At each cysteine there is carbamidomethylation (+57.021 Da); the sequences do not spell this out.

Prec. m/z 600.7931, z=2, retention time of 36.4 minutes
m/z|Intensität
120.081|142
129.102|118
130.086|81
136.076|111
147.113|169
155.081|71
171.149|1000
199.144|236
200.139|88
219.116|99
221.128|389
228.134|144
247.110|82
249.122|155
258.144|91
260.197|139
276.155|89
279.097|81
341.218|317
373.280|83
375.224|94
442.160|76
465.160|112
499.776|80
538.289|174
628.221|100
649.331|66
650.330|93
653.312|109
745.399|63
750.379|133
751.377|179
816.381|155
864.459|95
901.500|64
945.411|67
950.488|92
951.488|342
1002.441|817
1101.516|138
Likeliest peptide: VVGEYDYVEK [confident, 99%]
Bond coverage: 9 of 9
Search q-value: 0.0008
Precursor neutral mass: 1199.572 Da
Peptide ends: one end was not made by the enzyme
Stretches of unproven order: none
Fragment assignments:
129.102  y1-H2O
130.086  y1-NH3
136.076  imm Y
147.113  y1
171.149  a2
199.144  b2
258.144  y2-H2O
276.155  y2
279.097  internal YD
375.224  y3
442.160  internal YDY
465.160  internal GEYD
538.289  y4
653.312  y5
816.381  y6
945.411  y7
1002.441  y8
1101.516  y9

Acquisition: The proteins underwent trypsin digestion. Note that the data were acquired on Q Exactive with HCD fragmentation.